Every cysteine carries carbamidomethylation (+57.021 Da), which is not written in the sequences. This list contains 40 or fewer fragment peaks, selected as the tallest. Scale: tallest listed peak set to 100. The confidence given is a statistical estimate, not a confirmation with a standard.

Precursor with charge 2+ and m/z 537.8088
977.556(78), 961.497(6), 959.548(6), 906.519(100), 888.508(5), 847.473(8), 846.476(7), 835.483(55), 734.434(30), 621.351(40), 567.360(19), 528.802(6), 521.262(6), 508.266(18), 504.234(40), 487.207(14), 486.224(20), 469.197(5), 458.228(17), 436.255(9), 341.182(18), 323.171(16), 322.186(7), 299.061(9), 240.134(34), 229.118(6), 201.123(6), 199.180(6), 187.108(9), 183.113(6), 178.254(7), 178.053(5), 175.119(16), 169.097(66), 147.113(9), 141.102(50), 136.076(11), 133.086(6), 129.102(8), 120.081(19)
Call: PAATIIWFR
Chance of being right: 99%
Other candidates: nothing close
Modifications: none
Elemental formula: C53H79N13O11
Calculated monoisotopic mass: 1073.6022 Da
Precursor error: +0.8 ppm
Bond coverage: 8 of 8
From protein: Kin of IRRE-like protein 1 (KIRREL1, Q96J84)
Protein positions: 150-158
Measured neutral mass: 1073.603 Da
Peak assignments: 906.519: y7, 977.556: y8, 169.097: b2, 835.483: y6, 141.102: a2, 621.351: y4, 240.134: b3, 734.434: y5, 120.081: imm. F, 341.182: b4, 508.266: y3, 323.171: b4-H2O, 175.119: y1, 436.255: b5-H2O, 322.186: y2, 528.802: precursor-H2O^2, 959.548: y8-H2O, 888.508: y7-H2O

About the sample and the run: The material is from Homo sapiens. Sample conditions: material: laser-microdissected glomeruli from FFPE kidney allograft biopsy. Digested with trypsin. Which instrument? Orbitrap Fusion Lumos.